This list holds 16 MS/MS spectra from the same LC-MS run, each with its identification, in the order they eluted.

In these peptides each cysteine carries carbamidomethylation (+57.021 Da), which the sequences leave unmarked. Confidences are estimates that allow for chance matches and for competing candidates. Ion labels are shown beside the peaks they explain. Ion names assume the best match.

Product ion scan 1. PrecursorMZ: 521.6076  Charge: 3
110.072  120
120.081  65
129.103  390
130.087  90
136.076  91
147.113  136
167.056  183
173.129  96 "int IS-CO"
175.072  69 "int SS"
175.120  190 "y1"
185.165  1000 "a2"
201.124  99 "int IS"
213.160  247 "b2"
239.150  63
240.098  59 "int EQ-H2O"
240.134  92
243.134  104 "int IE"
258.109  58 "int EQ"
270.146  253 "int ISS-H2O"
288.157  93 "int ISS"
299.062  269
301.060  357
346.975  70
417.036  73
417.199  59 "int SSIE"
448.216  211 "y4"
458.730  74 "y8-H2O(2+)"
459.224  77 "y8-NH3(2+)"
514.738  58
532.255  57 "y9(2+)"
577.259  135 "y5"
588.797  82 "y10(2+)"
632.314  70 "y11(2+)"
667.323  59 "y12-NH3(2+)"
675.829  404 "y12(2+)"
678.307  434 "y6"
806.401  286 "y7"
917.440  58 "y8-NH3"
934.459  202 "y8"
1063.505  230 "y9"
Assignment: VISSIEQKTEGSER
P(correct): 99%
Molecular formula: C64H111N19O26
Intensity explained: 70%
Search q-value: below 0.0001
Neutral mass: 1561.801 Da
Order taken from the database: V1-I2, G11-E13

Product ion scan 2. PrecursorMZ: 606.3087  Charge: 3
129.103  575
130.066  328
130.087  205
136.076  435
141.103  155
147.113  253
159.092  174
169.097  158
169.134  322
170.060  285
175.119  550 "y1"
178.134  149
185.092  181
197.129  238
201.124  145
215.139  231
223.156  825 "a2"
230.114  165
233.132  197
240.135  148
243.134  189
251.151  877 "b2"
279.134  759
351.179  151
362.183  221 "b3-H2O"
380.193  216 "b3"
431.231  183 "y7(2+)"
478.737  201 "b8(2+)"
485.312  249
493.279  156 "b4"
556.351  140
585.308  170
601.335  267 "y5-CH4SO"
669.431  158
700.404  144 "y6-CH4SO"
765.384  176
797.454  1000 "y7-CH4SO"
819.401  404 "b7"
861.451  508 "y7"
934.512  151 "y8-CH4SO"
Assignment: HLEINPDHPVM[Oxidation]ETLR
P(correct): 90%
Molecular formula: C78H125N23O25S
Intensity explained: 47%
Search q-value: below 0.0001
Neutral mass: 1815.904 Da
Order taken from the database: H1-L2, N5-D7, P9-L14

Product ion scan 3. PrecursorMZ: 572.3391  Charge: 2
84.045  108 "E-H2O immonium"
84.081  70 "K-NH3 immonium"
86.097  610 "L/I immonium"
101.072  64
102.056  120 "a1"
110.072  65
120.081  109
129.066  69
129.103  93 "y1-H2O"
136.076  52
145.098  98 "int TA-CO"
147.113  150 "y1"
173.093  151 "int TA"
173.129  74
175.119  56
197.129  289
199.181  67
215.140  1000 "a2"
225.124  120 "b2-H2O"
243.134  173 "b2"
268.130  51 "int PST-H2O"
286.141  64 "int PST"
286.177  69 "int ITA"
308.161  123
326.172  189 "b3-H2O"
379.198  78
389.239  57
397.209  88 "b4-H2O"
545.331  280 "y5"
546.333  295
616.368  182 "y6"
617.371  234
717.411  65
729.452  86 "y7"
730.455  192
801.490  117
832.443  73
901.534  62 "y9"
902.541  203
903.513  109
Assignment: EITALAPSTIK
P(correct): 99%
Molecular formula: C51H90N12O17
Intensity explained: 61%
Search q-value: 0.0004
Neutral mass: 1142.664 Da
Order taken from the database: E1-I2, T3-A4, P7-I10

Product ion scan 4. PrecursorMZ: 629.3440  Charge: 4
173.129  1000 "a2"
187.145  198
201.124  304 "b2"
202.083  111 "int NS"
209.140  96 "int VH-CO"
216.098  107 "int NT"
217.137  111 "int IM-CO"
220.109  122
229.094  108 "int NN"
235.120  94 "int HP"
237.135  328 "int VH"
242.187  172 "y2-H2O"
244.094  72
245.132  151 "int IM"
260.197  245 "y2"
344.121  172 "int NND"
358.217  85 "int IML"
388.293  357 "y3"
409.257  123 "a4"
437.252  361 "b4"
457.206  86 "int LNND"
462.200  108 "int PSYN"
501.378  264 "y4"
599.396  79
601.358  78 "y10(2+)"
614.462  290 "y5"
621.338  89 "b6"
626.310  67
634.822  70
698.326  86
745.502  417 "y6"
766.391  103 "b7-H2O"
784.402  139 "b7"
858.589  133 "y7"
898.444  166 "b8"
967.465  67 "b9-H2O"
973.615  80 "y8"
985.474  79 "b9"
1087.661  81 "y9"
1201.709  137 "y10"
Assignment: SIVHPSYNSNTLNNDIMLIKLK
P(correct): 99%
Molecular formula: C111H184N30O34S
Intensity explained: 90%
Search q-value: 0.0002
Neutral mass: 2513.347 Da
Order taken from the database: S1-I2, V3-H4, P5-S6, N10-L12, L21-K22

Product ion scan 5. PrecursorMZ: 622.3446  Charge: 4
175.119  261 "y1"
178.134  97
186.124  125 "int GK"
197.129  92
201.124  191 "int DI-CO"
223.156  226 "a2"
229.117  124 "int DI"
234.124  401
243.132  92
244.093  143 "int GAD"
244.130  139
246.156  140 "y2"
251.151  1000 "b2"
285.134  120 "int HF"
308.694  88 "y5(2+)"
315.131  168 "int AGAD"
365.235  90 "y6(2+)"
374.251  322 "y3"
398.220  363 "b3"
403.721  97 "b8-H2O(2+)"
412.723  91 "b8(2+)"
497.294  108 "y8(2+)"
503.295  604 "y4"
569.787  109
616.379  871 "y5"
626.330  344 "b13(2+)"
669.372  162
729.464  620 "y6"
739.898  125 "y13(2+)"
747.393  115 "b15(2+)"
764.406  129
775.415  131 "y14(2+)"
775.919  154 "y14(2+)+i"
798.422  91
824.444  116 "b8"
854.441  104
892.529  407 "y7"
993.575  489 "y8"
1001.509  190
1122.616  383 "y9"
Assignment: IHFGPSGKLAGADIETYLLEKAR
P(correct): 99%
Molecular formula: C113H180N30O33
Intensity explained: 83%
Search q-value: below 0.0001
Neutral mass: 2485.349 Da
Order taken from the database: I1-H2, G4-K8, G11-D13

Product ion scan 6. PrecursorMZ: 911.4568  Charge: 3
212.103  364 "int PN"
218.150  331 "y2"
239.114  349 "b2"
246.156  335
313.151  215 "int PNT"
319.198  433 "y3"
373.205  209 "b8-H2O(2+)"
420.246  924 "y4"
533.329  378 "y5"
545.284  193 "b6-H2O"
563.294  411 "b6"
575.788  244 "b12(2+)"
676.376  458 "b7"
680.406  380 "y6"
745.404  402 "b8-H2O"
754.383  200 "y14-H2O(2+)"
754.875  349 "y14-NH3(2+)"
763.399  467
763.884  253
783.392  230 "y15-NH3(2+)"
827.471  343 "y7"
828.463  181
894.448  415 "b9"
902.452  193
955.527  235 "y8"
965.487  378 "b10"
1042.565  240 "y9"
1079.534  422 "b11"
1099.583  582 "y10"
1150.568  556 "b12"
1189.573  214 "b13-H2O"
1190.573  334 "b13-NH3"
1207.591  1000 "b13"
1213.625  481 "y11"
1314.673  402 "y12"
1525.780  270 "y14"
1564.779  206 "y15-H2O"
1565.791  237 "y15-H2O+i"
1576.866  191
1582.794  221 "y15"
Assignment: HTGPGILSMANAGPNTNGSQFFITTAK
P(correct): 99%
Molecular formula: C119H186N34O38S
Intensity explained: 89%
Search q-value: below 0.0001
Neutral mass: 2731.349 Da
Order taken from the database: H1-T2, G3-I6, S8-M9, P14-N15, A26-K27

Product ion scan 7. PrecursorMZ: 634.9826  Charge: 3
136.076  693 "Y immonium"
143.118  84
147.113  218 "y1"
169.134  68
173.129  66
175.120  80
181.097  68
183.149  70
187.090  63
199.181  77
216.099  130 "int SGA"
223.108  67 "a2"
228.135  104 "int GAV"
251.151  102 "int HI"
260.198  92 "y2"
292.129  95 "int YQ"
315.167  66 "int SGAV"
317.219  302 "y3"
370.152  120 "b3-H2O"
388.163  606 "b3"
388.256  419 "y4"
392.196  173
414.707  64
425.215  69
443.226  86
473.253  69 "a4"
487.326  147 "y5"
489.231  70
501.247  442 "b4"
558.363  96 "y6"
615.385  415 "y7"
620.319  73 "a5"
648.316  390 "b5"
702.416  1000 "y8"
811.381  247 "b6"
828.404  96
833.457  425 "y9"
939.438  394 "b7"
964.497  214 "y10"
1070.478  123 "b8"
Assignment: SYHIFYQMMSGAVAGLK
P(correct): 99%
Molecular formula: C87H131N21O23S2
Intensity explained: 86%
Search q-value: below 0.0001
Neutral mass: 1901.926 Da
Order taken from the database: S1-H3

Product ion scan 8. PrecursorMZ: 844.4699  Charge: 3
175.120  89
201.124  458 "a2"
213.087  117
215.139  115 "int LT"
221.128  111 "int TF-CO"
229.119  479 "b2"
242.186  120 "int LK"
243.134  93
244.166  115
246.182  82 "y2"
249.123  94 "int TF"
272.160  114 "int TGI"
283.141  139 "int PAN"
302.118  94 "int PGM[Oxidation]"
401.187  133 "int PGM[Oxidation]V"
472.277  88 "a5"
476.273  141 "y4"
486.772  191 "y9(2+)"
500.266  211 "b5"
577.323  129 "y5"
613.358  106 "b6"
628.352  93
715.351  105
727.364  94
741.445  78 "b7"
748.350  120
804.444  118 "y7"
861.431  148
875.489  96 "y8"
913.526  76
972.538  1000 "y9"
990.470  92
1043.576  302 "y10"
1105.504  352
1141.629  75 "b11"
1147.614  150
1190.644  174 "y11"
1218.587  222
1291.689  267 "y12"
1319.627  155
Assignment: VETGILKPGM[Oxidation]VVTFAPANLTTEVK
P(correct): 95%
Molecular formula: C114H191N27O35S
Intensity explained: 71%
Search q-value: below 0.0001
Neutral mass: 2530.388 Da
Order taken from the database: V1-E2, T3-I5, P8-V11, N18-L19, T21-E22, V23-K24

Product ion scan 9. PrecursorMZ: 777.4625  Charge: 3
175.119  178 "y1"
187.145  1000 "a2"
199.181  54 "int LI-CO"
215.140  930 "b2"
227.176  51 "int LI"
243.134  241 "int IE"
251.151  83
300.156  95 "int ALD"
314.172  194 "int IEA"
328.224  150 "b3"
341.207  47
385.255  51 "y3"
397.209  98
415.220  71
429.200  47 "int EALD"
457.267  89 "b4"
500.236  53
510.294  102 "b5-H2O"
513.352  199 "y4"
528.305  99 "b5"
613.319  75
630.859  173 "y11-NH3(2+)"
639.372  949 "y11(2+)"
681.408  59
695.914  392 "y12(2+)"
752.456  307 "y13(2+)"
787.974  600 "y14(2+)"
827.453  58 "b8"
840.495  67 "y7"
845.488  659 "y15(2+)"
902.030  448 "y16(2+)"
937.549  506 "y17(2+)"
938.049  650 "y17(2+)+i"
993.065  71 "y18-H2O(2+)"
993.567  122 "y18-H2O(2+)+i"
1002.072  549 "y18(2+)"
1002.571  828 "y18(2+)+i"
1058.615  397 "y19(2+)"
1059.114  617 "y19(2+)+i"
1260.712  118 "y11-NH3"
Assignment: TLIEALDAILPPSRPTEKPLR
P(correct): 99%
Molecular formula: C105H180N28O31
Intensity explained: 96%
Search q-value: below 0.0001
Neutral mass: 2329.366 Da
Order taken from the database: T1-L2, P11-R14, P15-E17, P19-L20

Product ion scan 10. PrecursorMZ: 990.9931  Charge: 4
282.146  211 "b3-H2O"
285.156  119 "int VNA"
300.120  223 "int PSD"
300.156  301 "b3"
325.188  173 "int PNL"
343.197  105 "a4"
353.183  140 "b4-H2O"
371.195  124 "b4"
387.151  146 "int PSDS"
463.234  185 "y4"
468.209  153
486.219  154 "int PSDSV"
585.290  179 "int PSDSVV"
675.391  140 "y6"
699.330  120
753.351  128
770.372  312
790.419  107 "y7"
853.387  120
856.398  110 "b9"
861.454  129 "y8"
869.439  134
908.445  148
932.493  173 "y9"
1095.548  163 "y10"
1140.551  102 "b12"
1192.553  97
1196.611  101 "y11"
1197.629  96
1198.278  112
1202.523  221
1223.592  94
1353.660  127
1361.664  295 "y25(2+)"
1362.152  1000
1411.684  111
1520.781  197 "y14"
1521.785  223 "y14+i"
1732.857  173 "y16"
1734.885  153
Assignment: ELGAPSDSVVNAVPLEDFGGHHPDPNLTYAADLVNAMK
P(correct): 90%
Molecular formula: C174H266N46O58S
Intensity explained: 56%
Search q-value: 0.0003
Neutral mass: 3959.943 Da
Order taken from the database: E1-G3, P5-V9, V10-A12, P14-H22, P23-D24, P25-L27, L33-V34, N35-K38

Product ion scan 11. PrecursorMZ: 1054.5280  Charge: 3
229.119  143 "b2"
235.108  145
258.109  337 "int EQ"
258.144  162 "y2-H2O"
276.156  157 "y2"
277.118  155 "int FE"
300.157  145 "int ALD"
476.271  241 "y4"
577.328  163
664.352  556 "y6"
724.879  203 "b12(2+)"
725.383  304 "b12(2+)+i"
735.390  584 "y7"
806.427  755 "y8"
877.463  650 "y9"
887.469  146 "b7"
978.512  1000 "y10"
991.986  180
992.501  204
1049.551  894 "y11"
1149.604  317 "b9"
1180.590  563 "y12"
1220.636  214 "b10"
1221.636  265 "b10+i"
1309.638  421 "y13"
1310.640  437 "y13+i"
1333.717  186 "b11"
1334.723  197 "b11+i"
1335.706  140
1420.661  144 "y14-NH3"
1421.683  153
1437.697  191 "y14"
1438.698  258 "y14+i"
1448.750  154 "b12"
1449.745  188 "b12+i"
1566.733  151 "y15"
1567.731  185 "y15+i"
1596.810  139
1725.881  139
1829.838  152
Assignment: DIKEKLCYVALDFEQEMATAAASTSLEK
P(correct): 99%
Molecular formula: C137H221N33O48S2
Intensity explained: 88%
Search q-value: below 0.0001
Neutral mass: 3160.562 Da
Order taken from the database: D1-I2, K3-C7, Y8-V9, S23-T24, S25-L26, E27-K28

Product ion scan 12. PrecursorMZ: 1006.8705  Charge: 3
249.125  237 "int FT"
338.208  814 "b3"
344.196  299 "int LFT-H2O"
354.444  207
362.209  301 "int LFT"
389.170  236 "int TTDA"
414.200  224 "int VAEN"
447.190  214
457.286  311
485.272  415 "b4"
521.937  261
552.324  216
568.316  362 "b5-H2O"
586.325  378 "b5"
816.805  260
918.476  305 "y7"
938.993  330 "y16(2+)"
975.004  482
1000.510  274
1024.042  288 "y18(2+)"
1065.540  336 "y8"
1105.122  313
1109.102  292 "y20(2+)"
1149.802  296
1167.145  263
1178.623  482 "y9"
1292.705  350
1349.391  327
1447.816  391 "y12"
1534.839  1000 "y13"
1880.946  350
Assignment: [Gln->pyro-Glu]-QLLFTTDAVVAENVSGVILFHETLYQK
P(correct): 90%
Molecular formula: C140H216N32O42
Intensity explained: 62%
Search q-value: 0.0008
Neutral mass: 3017.590 Da
Order taken from the database: Q1-L3, T6-D7, A8-V9, V10-A11, E12-V14, G16-I18, H21-K27

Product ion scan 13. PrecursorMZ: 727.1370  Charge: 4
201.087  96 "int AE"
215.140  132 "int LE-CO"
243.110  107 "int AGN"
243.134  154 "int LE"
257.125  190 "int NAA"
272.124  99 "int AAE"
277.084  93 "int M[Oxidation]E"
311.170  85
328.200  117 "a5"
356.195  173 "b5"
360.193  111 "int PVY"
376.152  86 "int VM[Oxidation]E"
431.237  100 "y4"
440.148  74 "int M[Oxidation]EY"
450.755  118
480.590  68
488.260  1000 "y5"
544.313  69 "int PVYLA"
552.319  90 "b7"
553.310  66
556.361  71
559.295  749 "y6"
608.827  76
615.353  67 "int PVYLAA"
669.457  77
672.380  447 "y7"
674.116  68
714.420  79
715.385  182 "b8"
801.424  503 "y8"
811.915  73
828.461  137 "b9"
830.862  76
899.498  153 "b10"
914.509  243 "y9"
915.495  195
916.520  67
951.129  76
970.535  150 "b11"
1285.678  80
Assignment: VGAGAPVYLAAVM[Oxidation]EYLAAEVLELAGNAAR
P(correct): 90%
Molecular formula: C130H209N33O40S
Intensity explained: 81%
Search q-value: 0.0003
Neutral mass: 2904.519 Da
Order taken from the database: V1-A5, P6-V7, V12-V20, N26-R29

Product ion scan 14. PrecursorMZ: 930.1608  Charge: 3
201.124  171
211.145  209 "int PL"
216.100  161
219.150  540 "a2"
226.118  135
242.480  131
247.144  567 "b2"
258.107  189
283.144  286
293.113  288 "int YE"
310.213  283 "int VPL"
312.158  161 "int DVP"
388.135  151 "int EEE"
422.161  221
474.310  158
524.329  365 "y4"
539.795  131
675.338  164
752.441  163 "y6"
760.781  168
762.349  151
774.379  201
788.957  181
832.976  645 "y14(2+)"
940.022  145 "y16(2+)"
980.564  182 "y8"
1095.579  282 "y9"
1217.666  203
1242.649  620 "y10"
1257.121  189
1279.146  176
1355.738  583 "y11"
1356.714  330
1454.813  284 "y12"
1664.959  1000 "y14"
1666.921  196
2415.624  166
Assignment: VFYEEELDVPLVLFDEVLDHVLR
P(correct): 90%
Molecular formula: C131H198N28O39
Intensity explained: 64%
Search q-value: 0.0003
Neutral mass: 2787.461 Da
Order taken from the database: V1-F2, Y3-L7, D8-V9, P10-L11, E16-V17, L18-D19, H20-R23

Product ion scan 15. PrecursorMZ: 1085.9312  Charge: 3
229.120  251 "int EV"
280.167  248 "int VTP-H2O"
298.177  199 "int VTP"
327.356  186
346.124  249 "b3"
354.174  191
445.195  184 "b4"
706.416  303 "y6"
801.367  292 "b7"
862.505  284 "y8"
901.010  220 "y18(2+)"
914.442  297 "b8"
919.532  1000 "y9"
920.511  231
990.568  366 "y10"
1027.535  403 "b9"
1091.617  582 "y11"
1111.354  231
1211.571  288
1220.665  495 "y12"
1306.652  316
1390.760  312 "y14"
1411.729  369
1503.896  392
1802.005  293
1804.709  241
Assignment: SEEVQDLLLLDVTPLSLGIETAGGVMTTLIK
P(correct): 90%
Molecular formula: C144H247N33O49S
Intensity explained: 68%
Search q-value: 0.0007
Neutral mass: 3254.772 Da
Order taken from the database: S1-E3, Q5-L7, L10-T13, P14-L17, G18-I19, G24-V25, M26-K31

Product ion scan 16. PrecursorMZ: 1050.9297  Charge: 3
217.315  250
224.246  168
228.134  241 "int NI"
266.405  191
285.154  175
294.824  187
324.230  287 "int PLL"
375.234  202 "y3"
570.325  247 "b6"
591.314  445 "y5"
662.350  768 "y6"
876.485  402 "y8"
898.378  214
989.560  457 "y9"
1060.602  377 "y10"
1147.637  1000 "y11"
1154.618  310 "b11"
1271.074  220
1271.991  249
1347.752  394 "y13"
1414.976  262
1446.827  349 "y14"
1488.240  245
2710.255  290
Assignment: GAITNILEENVVQPLLVSISAITLASETVR
P(correct): 90%
Molecular formula: C139H240N36O46
Intensity explained: 69%
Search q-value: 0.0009
Neutral mass: 3149.767 Da
Order taken from the database: G1-I6, L7-V11, V12-L16, S18-I19, T23-L24, S26-E27, T28-R30

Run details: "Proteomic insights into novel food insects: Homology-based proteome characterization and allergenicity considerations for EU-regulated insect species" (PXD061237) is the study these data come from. The sample: material: dried whole insect powder. Protease: trypsin. Data were collected on Q Exactive HF.